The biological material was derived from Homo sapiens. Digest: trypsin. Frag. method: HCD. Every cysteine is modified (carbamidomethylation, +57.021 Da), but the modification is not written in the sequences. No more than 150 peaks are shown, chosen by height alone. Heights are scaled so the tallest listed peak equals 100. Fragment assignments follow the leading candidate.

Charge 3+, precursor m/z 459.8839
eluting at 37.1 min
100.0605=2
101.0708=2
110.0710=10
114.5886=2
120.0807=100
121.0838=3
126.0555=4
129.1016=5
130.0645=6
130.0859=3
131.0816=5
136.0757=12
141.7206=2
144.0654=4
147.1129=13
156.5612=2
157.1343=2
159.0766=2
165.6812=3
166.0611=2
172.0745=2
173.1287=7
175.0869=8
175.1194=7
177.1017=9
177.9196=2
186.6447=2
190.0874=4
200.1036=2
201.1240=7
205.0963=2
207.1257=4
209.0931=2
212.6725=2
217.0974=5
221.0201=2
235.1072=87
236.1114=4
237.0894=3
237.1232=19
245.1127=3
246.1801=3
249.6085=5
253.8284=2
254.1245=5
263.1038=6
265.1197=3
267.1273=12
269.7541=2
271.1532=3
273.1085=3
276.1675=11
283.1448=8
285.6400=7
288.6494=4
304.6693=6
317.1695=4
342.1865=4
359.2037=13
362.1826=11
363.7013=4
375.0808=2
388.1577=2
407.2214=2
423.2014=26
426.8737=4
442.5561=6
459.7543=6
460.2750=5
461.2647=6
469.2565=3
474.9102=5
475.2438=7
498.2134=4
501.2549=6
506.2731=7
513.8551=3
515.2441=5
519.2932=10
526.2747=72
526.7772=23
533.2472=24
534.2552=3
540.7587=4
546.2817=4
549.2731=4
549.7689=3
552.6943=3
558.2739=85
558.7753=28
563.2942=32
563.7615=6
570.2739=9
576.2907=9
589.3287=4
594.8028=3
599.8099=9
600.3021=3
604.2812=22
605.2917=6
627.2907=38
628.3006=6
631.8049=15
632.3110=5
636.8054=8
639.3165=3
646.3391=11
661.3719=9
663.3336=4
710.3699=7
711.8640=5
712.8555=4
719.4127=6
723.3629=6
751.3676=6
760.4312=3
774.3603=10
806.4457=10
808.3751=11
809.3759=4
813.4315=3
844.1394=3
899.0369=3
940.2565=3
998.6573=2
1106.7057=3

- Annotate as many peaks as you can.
  y1	175.1194
y2	276.1675
y3	423.2014
y4	570.2739
y4++	285.6400
y5	627.2907
y6	774.3603
y8++	501.2549
y9++	558.2739
y10++	631.8049
b2	263.1038
b4	533.2472
b4++	267.1273
b5	604.2812
b7	808.3751
y3-CH4SO	359.2037
y4-CH4SO	506.2731
y5-CH4SO	563.2942
y8-CH4SO++	469.2565
y9-CH4SO++	526.2747
y9-H2O++	549.2731
y10-CH4SO++	599.8099
b4-H2O	515.2441
a2	235.1072
a5	576.2907
int. FG-CO	177.1017
int. FG	205.0963
int. NR	271.1532
int. NRA	342.1865
immonium F	120.0807
immonium F M+1	121.0838
a2 M+1	236.1114
y9-CH4SO++ M+1	526.7772
b4 M+1	534.2552
y9++ M+1	558.7753
y10++ M+1	632.3110
b7 M+1	809.3759

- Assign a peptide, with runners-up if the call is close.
  1) DFNRAFGFM[Oxidation]TR (confidence 99%)